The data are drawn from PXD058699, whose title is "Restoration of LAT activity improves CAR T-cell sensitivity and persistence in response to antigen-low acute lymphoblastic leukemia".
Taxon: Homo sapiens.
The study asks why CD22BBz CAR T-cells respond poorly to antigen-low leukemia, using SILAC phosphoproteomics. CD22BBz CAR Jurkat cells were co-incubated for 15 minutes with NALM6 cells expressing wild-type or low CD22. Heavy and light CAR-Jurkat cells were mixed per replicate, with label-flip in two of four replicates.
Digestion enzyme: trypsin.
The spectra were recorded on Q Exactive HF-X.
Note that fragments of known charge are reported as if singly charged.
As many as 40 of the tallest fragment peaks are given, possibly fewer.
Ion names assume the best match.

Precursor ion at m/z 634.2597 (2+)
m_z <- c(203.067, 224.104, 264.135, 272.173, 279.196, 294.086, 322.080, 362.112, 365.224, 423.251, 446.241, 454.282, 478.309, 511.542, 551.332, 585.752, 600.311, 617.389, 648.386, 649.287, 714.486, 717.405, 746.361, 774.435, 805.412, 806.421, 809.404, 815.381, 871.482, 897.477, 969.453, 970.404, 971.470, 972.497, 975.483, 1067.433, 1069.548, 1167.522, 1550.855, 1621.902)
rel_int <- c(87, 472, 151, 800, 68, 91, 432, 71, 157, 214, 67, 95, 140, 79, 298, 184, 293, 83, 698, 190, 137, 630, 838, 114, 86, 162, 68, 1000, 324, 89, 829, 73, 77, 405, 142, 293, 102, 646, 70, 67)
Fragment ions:
272.173 y(2) +PR
746.361 y(6)
1067.433 y(9) +PGS(+79.97)
454.282 y(4)-98
551.332 y(5)-98
648.386 y(6)-98
815.381 y(7)-98
969.453 y(9)-98
322.080 internal PGS(+79.97)
362.112 internal S(+79.97)PP
Sequence: EAPGS(+79.97)PPLS(+79.97)PR
How sure: 99%
Formula: C48H80N14O22P2
Mass error: +0.1 ppm
Matched intensity: 49%
Cleavages seen: 3 of 10
Organism: Homo sapiens